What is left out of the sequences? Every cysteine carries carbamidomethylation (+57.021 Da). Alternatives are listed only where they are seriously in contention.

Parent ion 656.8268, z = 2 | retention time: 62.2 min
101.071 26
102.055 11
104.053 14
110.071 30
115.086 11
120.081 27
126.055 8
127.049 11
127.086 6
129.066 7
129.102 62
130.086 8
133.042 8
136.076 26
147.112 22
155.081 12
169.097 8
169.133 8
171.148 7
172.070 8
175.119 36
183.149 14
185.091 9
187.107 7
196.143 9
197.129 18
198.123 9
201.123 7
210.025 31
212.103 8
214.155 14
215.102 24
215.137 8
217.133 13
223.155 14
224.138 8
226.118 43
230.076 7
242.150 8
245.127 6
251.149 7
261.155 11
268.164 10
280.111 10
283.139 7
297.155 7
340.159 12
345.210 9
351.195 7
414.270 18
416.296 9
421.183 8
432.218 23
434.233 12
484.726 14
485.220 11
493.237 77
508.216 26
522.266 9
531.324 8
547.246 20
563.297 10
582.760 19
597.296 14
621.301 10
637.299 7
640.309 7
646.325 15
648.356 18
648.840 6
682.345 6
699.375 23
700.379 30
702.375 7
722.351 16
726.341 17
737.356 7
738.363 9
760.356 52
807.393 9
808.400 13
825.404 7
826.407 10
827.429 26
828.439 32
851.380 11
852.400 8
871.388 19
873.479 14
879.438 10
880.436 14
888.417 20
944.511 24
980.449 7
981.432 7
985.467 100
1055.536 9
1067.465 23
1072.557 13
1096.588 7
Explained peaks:
| m/z | ion |
|---|---|
| 101.071 | Q immonium |
| 102.055 | E immonium |
| 175.119 | y1 |
| 187.107 | a2 |
| 215.102 | b2 |
| 340.159 | internal PQN |
| 432.218 | y3 |
| 484.726 | y8-NH3(2+) |
| 493.237 | y8(2+) |
| 547.246 | y4 |
| 760.356 | y6 |
| 871.388 | y7-NH3 |
| 888.417 | y7 |
| 985.467 | y8 |
Likeliest peptide: VDIPQNVDQER
ID confidence: 0.99
Modified residues: none
Chemical formula: C54H89N17O21
Calculated mass: 1311.6419 Da
Intensity explained: 28%
Backbone bonds with an ion: 7 of 10
Cleavage: one end was not made by the enzyme
Stretches of unproven order: V1-D2, N6-V7, Q9-E10

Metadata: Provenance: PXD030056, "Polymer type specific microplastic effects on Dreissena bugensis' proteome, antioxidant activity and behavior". The material is from Dreissena rostriformis bugensis. Sample conditions: material: digestive gland. Protease used: trypsin. Which instrument? Q Exactive HF-X.